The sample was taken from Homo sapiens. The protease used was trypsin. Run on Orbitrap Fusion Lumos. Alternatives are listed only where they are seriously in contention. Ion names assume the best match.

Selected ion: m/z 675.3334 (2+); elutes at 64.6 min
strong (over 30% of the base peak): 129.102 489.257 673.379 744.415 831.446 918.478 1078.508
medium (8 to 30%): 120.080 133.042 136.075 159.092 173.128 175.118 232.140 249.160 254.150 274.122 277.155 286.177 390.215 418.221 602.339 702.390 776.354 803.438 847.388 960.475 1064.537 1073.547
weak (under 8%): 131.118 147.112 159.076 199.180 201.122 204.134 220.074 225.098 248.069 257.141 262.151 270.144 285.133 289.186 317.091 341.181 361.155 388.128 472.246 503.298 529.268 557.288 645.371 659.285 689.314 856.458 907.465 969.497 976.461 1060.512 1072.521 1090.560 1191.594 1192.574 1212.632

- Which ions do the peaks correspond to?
  918.48 [y9], 1078.51 [y10], 831.45 [y8], 489.26 [y4], 673.38 [y6], 744.42 [y7], 602.34 [y5], 254.15 [b3-H2O], 418.22 [y3], 133.04 [immonium C(cam)], 232.14 [y2], 175.12 [y1], 274.12 [IC[Carbamidomethyl] internal], 173.13 [SI-CO internal], 159.09 [immonium W], 1191.59 [y11], 159.08 [b2], 201.12 [SI internal], 248.07 [C[Carbamidomethyl]S internal], 220.07 [C[Carbamidomethyl]S-CO internal], 361.16 [SIC[Carbamidomethyl] internal], 659.29 [b7-H2O]

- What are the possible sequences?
  ASIC[Carbamidomethyl]SSAAIAWGR
Probability correct: 99%

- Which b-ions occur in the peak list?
  b2.